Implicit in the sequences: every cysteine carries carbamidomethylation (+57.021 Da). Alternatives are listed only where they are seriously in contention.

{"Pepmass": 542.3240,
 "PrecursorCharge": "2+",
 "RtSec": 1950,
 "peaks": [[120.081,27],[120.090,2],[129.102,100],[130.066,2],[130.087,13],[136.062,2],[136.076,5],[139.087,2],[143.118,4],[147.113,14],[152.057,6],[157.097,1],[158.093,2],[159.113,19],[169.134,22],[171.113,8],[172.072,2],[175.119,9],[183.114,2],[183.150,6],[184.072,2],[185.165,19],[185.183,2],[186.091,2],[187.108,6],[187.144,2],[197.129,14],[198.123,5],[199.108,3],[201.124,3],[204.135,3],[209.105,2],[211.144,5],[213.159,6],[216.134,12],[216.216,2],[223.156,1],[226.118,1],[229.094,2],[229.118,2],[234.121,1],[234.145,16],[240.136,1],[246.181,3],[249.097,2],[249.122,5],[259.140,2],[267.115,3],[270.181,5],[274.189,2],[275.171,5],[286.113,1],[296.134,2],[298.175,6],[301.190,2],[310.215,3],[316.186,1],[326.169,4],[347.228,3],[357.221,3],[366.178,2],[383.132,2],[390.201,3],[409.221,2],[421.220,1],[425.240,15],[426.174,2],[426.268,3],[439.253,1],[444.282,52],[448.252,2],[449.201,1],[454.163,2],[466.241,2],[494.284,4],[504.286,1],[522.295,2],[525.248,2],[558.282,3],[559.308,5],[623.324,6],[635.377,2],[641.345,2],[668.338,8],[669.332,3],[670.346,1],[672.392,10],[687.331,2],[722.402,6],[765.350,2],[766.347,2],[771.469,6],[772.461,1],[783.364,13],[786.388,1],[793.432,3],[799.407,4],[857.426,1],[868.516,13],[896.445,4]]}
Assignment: SKPVLDPLSK
Confidence in the match: very high, 99%
Chemical formula: C49H86N12O15
Calculated mass: 1082.6336 Da
Share of listed intensity explained: 47%
Bond coverage: 8 of 9
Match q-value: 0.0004
Protein match: Ubiquinone/menaquinone biosynthesis C-methyltransferase UbiE (ubiE, B4EWC9)
Residues: 172-181
Protein's organism: Proteus mirabilis
Precursor neutral mass: 1082.633 Da
Termini: one end was not made by the enzyme
Peak assignments: {"129.10": "y(1)-H2O", "130.09": "y(1)-NH3", "147.11": "y(1)", "198.12": "b(2)-H2O", "199.11": "b(2)-NH3", "216.13": "b(2)", "234.15": "y(2)", "298.18": "internal PLS", "310.22": "internal PVL", "326.17": "internal LDP", "347.23": "y(3)", "425.24": "internal PVLD", "426.27": "y(4)-H2O", "439.25": "internal LDPL", "444.28": "y(4)", "522.30": "internal PVLDP", "559.31": "y(5)", "635.38": "internal PVLDPL", "672.39": "y(6)", "771.47": "y(7)", "868.52": "y(8)"}

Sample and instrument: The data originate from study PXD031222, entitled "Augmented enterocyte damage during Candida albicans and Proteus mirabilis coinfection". Organisms in this study: Candida albicans and Proteus mirabilis HI4320. Recorded for this sample: strain: HI4320; medium: KBM cell culture medium; treatment: none (unconditioned medium); time: 5 h. Proteolysis was carried out with trypsin. Mass spectrometer used: Q Exactive HF.